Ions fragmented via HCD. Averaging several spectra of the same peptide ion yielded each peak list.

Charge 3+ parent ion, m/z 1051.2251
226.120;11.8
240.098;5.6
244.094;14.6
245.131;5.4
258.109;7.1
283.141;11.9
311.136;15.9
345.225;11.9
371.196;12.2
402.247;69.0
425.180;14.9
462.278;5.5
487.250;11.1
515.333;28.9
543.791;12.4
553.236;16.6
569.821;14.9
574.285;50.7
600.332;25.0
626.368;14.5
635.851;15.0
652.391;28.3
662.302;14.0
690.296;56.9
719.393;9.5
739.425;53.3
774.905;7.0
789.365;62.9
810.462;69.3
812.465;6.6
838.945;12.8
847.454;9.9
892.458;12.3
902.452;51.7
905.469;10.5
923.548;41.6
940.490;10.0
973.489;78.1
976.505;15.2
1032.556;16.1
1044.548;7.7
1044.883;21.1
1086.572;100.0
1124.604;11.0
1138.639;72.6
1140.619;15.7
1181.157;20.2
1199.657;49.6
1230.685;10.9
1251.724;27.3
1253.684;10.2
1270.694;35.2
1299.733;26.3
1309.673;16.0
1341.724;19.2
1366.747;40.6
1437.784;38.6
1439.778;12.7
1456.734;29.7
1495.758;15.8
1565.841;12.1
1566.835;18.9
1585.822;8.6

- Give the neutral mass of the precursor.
  The expression (m/z − 1.00728) × 3 evaluates to 3150.653 Da.

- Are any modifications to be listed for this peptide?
  Yes, specifically acetylation on H6.

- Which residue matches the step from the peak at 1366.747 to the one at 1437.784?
  The peaks are 71.037 apart, matching alanine (A) with residue mass 71.037.

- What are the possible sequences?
  - NGVNQH[+42.0106]VLAILAADQQADLSQLASHIGGLR (99%)

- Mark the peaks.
  345.225 = y3 | 402.247 = y4 | 515.333 = y5 | 652.391 = y6 | 739.425 = y7 | 810.462 = y8 | 923.548 = y9 | 462.278 = y9^2 | 1138.639 = y11 | 569.821 = y11^2 | 1251.724 = y12 | 626.368 = y12^2 | 1366.747 = y13 | 1437.784 = y14 | 719.393 = y14^2 | 1565.841 = y15 | 847.454 = y16^2 | 940.490 = y18^2 | 1032.556 = y20^2 | 1124.604 = y22^2 | 1181.157 = y23^2 | 1230.685 = y24^2 | 774.905 = y15-NH3^2 | 838.945 = y16-NH3^2 | 244.094 = DQ internal | 258.109 = AAD internal | 371.196 = LAAD internal | 1566.835 = y15 13C

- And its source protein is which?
  Multifunctional Ser/Thr-tRNA deacylase ProXp-y (proXp-y, P64483), residues 61 to 90.

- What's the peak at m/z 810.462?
  m/z 810.462 is assigned as y8, that is, the last 8 residues (ASHIGGLR), charge 1+.

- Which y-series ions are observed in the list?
  y3, y4, y5, y6, y7, y8, y9, y11, y12, y13, y14, y15, y16, y18, y20, y22, y23 and y24.